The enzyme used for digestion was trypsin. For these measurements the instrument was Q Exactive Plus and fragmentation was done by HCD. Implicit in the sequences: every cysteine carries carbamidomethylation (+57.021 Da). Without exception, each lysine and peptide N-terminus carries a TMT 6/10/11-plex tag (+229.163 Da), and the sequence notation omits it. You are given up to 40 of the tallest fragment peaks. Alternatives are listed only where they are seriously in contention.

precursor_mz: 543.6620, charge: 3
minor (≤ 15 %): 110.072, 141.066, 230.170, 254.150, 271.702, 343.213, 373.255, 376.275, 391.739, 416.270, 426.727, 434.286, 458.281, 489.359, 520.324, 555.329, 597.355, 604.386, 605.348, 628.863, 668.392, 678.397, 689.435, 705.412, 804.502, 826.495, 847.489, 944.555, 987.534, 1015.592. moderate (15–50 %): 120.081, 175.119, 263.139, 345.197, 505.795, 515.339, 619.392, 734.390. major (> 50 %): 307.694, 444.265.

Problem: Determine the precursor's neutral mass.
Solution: First m/z − 1.00728, then × 3: 1627.964 Da.

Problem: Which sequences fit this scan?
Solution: RLDAPLDVFVVR [confident, 99%]

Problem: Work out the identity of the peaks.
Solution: 307.694 [b3++]; 505.795 [b7++]; 175.119 [y1+]; 619.392 [y5+]; 120.081 [F immonium]; 343.213 [b4++]; 1015.592 [y9+]; 555.329 [b8++]; 520.324 [y4+]; 628.863 [b9++]; 668.392 [b4-NH3+]; 391.739 [b5++]; 230.170 [intact tag]; 944.555 [y8+]; 597.355 [b3-NH3+]; 373.255 [y3+]; 678.397 [b10++]

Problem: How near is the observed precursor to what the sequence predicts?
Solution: Referenced to the computed m/z of 543.6610, the error is +1.8 ppm.

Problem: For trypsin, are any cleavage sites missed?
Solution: Yes; the enzyme missed 1, after R1.

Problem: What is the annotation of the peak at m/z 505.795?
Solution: Assignment for m/z 505.795: b7++, i.e. the first 7 residues (RLDAPLD), charge 2+.